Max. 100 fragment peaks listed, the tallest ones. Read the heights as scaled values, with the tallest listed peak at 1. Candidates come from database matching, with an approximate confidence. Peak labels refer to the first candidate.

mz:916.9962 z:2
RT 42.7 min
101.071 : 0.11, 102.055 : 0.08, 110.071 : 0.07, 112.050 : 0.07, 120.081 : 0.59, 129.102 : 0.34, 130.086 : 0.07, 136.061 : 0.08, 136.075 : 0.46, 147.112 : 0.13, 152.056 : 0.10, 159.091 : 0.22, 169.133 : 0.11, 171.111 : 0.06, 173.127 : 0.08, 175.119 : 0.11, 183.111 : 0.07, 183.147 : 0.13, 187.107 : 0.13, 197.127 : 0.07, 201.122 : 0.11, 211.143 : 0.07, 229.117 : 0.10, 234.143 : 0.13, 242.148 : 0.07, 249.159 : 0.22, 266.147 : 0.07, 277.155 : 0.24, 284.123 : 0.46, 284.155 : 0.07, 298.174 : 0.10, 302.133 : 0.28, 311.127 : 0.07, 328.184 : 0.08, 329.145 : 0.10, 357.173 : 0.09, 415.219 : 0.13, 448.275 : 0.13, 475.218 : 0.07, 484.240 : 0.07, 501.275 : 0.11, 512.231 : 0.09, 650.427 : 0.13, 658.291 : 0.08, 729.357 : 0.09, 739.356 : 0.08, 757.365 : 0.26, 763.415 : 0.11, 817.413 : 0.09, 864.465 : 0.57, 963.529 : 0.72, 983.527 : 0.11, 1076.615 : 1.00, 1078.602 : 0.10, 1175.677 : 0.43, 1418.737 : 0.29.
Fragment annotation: 147.112: y1 +K | 234.143: y2 +S | 448.275: y4 +TL | 763.415: y7 +DSI | 864.465: y8 +T | 963.529: y9 +V | 1076.615: y10 +I | 1175.677: y11 +V | 302.133: b3 +N(deam)SV | 415.219: b4 +L | 757.365: b7 +DQV | 129.102: y1-H2O | 130.086: y1-NH3 | 284.123: b3-H2O | 512.231: b5-H2O | 739.356: b7-H2O | 173.127: int VT-CO | 183.111: int VT-H2O | 187.107: int SV | 201.122: int VT | 229.117: int LD | 328.184: int VLD | 357.173: int LDQ | 101.071: imm. Q
What it could be: {"N(deam)SVLDQVIVTDSITLSK": 0.99}
PTMs: deamidation on N1
Chemical formula: C79H137N19O30
Error: -0.0 ppm
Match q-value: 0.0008
Protein: Ribose-phosphate pyrophosphokinase (prs, Q9KQ22)
Protein positions: 263-279
Observed mass: 1831.978 Da

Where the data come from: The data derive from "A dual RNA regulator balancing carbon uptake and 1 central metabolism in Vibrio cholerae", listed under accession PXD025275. Organism: Vibrio cholerae O1 biovar El Tor str. N16961. Sample details: material: cell lysate immunoprecipitate; genotype: wild type with empty vector control; treatment: anti-FLAG pull-down; medium: LB; time: mid-log phase. Protein cleavage by trypsin. For these measurements the instrument was Q Exactive Plus and fragmentation was done by HCD.